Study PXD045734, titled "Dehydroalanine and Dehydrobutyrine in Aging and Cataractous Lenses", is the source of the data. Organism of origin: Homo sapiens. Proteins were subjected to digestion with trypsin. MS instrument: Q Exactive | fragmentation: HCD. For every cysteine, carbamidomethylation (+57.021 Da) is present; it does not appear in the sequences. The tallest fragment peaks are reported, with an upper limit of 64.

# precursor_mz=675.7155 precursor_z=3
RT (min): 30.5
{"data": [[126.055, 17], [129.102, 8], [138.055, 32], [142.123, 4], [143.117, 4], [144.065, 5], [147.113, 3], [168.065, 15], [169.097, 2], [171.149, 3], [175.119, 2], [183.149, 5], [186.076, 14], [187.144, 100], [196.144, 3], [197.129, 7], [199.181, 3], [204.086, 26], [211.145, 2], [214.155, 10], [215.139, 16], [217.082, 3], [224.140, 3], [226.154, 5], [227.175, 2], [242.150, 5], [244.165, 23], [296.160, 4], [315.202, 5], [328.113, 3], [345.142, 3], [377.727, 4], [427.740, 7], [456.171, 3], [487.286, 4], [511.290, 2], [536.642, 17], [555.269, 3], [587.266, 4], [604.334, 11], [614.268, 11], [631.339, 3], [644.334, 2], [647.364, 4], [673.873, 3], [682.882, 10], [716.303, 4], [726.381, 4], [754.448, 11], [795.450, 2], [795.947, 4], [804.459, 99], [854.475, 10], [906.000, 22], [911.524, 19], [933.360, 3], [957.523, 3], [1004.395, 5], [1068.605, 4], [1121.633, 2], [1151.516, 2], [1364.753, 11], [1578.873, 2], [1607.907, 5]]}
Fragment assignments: -
Proposed sequence: unknown
Measured neutral mass: 2024.125 Da